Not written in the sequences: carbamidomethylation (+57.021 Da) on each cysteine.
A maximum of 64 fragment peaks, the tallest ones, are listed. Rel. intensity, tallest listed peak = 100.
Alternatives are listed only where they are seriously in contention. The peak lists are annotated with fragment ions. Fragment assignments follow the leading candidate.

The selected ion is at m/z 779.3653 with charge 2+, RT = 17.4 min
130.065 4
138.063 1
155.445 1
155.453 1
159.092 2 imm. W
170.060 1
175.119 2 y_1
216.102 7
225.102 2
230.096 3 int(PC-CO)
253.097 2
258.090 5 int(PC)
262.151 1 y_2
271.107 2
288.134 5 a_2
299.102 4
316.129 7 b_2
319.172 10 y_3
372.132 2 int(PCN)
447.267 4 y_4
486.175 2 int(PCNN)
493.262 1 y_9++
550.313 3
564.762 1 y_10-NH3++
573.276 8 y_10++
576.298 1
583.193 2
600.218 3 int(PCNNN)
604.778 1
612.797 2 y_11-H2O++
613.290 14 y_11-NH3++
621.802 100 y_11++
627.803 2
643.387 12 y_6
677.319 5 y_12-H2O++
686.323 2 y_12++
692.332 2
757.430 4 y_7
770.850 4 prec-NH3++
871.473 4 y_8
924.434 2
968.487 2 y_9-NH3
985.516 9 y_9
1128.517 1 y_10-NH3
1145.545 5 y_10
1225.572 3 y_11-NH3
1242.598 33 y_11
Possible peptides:
#1 WEPCNNNPVKGSR (prob. 0.99)
Modified residues: only the fixed ones
Calculated mass: 1556.7154 Da
Precursor mass error: +0.4 ppm
Intensity explained: 87%
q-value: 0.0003
Source protein: Myomesin-1 (MYOM1, P52179)
Protein positions: 783-795
Taxon: Homo sapiens
Measured neutral mass: 1556.716 Da

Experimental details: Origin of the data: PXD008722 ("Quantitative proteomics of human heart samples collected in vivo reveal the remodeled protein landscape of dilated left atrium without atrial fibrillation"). The sample material stems from Homo sapiens. Experimental condition: material: right atrium biopsy; clinical group: mitral valve regurgitation; fraction: 7. Digestion was done with trypsin. Acquired on Q Exactive with HCD.